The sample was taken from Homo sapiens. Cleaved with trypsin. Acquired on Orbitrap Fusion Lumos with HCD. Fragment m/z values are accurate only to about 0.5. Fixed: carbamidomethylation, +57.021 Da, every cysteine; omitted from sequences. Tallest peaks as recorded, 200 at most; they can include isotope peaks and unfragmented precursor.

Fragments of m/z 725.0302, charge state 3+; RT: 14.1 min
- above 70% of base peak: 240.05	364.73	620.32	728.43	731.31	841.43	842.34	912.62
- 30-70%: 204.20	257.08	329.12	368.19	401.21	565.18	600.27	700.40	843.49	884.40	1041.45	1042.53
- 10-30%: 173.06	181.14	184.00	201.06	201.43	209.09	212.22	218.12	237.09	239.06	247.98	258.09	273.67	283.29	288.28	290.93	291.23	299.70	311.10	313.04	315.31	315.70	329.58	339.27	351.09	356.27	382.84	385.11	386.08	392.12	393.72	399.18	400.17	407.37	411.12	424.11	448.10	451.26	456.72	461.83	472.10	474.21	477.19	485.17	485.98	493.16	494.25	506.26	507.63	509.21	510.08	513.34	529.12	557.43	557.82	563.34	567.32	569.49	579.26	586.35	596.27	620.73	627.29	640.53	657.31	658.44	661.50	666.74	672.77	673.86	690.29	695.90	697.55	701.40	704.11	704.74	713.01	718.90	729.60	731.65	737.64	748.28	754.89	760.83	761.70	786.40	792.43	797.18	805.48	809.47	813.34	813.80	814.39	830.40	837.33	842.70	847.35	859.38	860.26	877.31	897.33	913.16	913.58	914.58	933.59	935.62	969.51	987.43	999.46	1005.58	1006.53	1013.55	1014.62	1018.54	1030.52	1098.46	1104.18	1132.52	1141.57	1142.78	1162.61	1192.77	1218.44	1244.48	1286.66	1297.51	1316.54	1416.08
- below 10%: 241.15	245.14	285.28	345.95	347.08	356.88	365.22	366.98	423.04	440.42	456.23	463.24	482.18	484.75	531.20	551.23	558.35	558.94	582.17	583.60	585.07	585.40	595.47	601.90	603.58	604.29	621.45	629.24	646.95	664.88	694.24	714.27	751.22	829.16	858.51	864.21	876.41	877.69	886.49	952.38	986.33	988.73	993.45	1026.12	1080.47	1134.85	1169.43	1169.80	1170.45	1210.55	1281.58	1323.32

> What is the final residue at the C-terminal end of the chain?
It is lysine (K).

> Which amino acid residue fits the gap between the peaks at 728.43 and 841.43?
The gap is 113.00, which matches leucine or isoleucine (L/I), residue mass 113.08.

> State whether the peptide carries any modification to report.
No, there is none to report.

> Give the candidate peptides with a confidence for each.
MRLQQALAEQQQQNNTSGK (confident, 99%)

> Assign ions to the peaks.
204.20 -> y2; 291.23 -> y3; 329.12 -> b5++; 364.73 -> b6++; 392.12 -> y4; 401.21 -> b3; 506.26 -> y5; 585.40 -> b10++; 620.32 -> y6; 657.31 -> b5; 700.40 -> a6; 728.43 -> b6; 729.60 -> b6 isotope; 731.31 -> y7-NH3; 748.28 -> y7; 841.43 -> b7; 876.41 -> y8; 912.62 -> b8; 1041.45 -> b9; 1042.53 -> b9 isotope; 1132.52 -> y10

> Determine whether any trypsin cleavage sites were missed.
The chain stayed uncut after R2, which makes 1.

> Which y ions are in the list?
y2, y3, y4, y5, y6, y7, y8 and y10.

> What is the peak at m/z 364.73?
The signal at m/z 364.73 is annotated b6++: the first 6 residues (MRLQQA), charge 2+.